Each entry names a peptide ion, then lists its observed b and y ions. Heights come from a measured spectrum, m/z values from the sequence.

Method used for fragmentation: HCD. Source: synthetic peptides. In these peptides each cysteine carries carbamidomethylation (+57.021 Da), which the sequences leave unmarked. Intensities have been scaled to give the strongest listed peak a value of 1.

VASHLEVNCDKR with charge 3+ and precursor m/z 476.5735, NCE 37
303.214   1.000 y2
920.425   0.475 y7
175.119   0.471 y1
1033.510   0.445 y8
692.314   0.414 y5
791.383   0.328 y6
578.271   0.303 y4
637.330   0.266 b6
171.113   0.194 b2
585.788   0.186 y9(2+)
418.241   0.155 y3
517.258   0.127 y8(2+)
395.204   0.094 b4
346.661   0.086 y5(2+)
629.304   0.080 y10(2+)
460.716   0.080 y7(2+)
396.195   0.077 y6(2+)
664.822   0.073 y11(2+)
508.288   0.072 b5
289.639   0.062 y4(2+)
736.399   0.032 b7
152.111   0.023 y2(2+)
258.145   0.021 b3
319.169   0.018 b6(2+)

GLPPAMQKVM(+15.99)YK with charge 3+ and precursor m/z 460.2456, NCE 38
147.113   1.000 y1
556.280   0.378 y4
556.286   0.378 y9(2+)
457.212   0.262 y3
171.113   0.198 b2
310.176   0.171 y2
684.375   0.155 y5
1014.511   0.098 y8
943.474   0.087 y7
507.759   0.072 y8(2+)
604.812   0.065 y10(2+)
1111.564   0.051 y9
365.218   0.049 b4
812.433   0.042 y6
268.166   0.041 b3
472.241   0.038 y7(2+)
436.255   0.034 b5

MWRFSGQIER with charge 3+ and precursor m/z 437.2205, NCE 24
589.807   1.000 y9(2+)
496.767   0.229 y8(2+)
417.246   0.166 y3
304.162   0.072 y2
602.326   0.051 y5
175.119   0.044 y1
765.350   0.041 b6
893.409   0.037 b7
545.304   0.036 y4
447.208   0.024 b7(2+)
318.127   0.019 b2
708.329   0.017 b5
209.126   0.017 y3(2+)
836.426   0.010 y7
474.228   0.008 b3
354.668   0.006 b5(2+)
237.618   0.005 b3(2+)
273.156   0.004 y4(2+)

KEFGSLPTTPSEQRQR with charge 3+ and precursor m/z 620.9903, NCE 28
802.413   1.000 y14(2+)
866.934   0.639 y15(2+)
600.310   0.497 y10(2+)
728.879   0.318 y13(2+)
803.412   0.185 y6
175.119   0.097 y1
294.172   0.077 y4(2+)
656.852   0.071 y11(2+)
700.368   0.070 y12(2+)
662.351   0.053 b6
405.213   0.043 b3
258.145   0.042 b2
450.736   0.030 y7(2+)
551.784   0.021 y9(2+)

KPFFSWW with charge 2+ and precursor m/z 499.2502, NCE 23
793.403   1.000 b6
205.097   0.625 y1
607.324   0.132 b5
520.292   0.091 b4
391.176   0.084 y2
226.155   0.056 b2
373.223   0.042 b3
397.205   0.039 b6(2+)
478.208   0.027 y3
772.345   0.016 y5
625.277   0.014 y4
869.398   0.014 y6

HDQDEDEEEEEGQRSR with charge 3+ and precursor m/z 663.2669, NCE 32
925.867   1.000 y15(2+)
253.093   0.405 b2
868.354   0.370 y14(2+)
624.776   0.211 y10(2+)
746.811   0.198 y12(2+)
804.324   0.167 y13(2+)
560.255   0.122 y9(2+)
740.248   0.107 b6
431.212   0.095 y7(2+)
495.734   0.092 y8(2+)
682.290   0.074 y11(2+)
366.691   0.068 y6(2+)
302.170   0.064 y5(2+)
998.333   0.056 b8
496.179   0.053 b4
381.152   0.041 b3
262.151   0.040 y2
175.119   0.038 y1

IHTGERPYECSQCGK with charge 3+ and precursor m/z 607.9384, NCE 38
251.150   1.000 b2
364.165   0.590 y3
786.333   0.520 y13(2+)
204.134   0.440 y2
147.113   0.227 y1
735.809   0.210 y12(2+)
739.286   0.147 y6
1128.445   0.120 y9
579.255   0.100 y5
492.223   0.071 y4
868.329   0.060 y7
642.777   0.056 y10(2+)
352.198   0.041 b3